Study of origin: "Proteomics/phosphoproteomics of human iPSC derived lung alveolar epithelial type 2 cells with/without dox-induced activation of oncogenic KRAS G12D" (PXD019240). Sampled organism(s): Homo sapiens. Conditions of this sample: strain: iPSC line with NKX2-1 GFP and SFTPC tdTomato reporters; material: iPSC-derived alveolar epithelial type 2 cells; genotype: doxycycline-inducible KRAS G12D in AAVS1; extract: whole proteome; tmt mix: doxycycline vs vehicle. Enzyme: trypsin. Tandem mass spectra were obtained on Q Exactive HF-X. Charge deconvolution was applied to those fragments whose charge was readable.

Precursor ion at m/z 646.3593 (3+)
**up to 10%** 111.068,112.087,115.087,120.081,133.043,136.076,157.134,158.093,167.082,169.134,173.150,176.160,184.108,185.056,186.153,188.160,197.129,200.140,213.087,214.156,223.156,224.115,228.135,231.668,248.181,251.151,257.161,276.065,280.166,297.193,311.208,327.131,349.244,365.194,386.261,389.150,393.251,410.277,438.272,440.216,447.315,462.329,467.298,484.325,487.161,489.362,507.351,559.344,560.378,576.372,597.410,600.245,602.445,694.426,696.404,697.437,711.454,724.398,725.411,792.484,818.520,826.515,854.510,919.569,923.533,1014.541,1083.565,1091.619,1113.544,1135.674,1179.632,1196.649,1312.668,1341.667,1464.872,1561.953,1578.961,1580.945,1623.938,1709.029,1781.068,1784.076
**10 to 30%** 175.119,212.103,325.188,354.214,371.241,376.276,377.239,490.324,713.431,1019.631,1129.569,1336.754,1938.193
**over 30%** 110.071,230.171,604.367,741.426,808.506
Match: [+229.1629]-FINHLC[+57.0215]DPNIIPVR
ID confidence: very high, 99%
PTMs: a TMT 6/10/11-plex tag on the N-terminus and carbamidomethylation on C6
Elemental formula: C85[13C]4H142N23[15N]O22S
Monoisotopic mass: 1936.0556 Da
Intensity explained: 80%
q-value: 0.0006
From protein: Histone-lysine N-methyltransferase EHMT2 (EHMT2, Q96KQ7)
Position in protein: 1110-1123
Taxon: Homo sapiens
Neutral mass: 1936.056 Da
Residues whose order the peaks leave open: P12-V13
Peaks accounted for: {"y1": 175.119, "y3": 371.241, "y4": 484.325, "y5": 597.410, "y6": 711.454, "y7": 808.506, "y8": 923.533, "y9": 1083.565, "y10": 1196.649, "b1": 377.239, "b2": 490.324, "b3": 604.367, "b4": 741.426, "b5": 854.510, "b6": 1014.541, "b7": 1129.569, "y1-NH3": 158.093, "y2-NH3": 257.161, "y3-NH3": 354.214, "y4-NH3": 467.298, "y6-NH3": 694.426, "y10-NH3": 1179.632, "b4-NH3": 724.398, "a1": 349.244, "a2": 462.329, "a3": 576.372, "a4": 713.431, "a5": 826.515, "int PV-CO": 169.134, "int PN-CO": 184.108, "int PV": 197.129, "int IN-CO": 200.140, "int PN": 212.103, "int DP": 213.087, "int HL-CO": 223.156, "int IN": 228.135, "int HL": 251.151, "int C[+57.0215]D": 276.065, "int PNI": 325.188, "int DPN": 327.131, "int INH": 365.194, "int LC[+57.0215]D": 389.150, "int PNII": 438.272, "int DPNI": 440.216, "int C[+57.0215]DPN": 487.161, "H immonium": 110.071, "R-NH3 immonium": 112.087, "F immonium": 120.081, "C(cam) immonium": 133.043, "cleaved tag": 230.171}